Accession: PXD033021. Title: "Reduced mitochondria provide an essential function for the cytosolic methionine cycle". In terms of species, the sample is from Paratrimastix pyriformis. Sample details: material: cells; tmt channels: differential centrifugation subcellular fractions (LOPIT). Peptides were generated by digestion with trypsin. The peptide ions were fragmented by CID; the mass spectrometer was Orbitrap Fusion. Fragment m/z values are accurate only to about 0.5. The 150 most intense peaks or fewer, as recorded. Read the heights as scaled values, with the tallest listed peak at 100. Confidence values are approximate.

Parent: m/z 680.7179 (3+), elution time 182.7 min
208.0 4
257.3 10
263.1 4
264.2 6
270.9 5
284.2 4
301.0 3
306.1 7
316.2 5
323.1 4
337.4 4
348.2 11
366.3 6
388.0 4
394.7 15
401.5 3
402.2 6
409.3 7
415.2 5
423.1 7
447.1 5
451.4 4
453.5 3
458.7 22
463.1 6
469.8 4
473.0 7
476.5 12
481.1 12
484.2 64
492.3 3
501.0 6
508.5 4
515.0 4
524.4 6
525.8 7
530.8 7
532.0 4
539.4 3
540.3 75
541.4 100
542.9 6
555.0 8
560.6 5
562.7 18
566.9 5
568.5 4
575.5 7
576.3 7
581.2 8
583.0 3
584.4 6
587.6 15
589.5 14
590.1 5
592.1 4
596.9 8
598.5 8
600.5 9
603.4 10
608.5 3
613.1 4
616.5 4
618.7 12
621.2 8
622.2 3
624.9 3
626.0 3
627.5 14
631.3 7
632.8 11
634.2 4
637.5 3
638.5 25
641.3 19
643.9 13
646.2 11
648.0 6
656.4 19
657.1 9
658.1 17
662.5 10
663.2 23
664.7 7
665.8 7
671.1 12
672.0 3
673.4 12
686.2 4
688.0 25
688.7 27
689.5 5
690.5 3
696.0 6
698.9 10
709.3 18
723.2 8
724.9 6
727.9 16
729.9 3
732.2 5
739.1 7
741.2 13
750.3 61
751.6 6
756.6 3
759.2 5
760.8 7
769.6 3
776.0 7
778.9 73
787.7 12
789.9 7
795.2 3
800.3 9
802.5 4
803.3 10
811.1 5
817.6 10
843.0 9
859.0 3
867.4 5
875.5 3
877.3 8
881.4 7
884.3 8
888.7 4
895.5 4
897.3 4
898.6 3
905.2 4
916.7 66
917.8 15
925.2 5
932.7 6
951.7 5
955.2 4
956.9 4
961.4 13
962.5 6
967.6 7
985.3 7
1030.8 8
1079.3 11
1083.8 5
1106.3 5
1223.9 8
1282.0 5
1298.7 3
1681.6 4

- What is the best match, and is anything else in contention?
  [+229.1629]-ALLEFLYSDAFGPVLR [very high, 99%]

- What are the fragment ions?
  y9 2+ = 481.1; y4 = 484.2; b7 2+ = 540.3; y5 = 541.4; y10 2+ = 562.7; b4-H2O = 638.5; b9 2+ = 641.3; b4 = 656.4; b11 2+ = 750.3; b12 2+ = 778.9; b5 = 803.3; b14 2+ = 877.3; b6-H2O = 898.6; b6 = 916.7; b6 13C = 917.8; y9 = 961.4; y9 13C = 962.5

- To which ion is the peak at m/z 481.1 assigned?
  m/z 481.1 represents y9 2+, namely the last 9 residues (SDAFGPVLR), charge 2+.

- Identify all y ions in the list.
  y4, y5, y9 and y10.

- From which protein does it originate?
  RBR-type E3 ubiquitin transferase (PAPYR_752, A0ABQ8UY85), residues 1714 to 1729.

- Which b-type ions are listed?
  b4, b5, b6, b7, b9, b11, b12 and b14.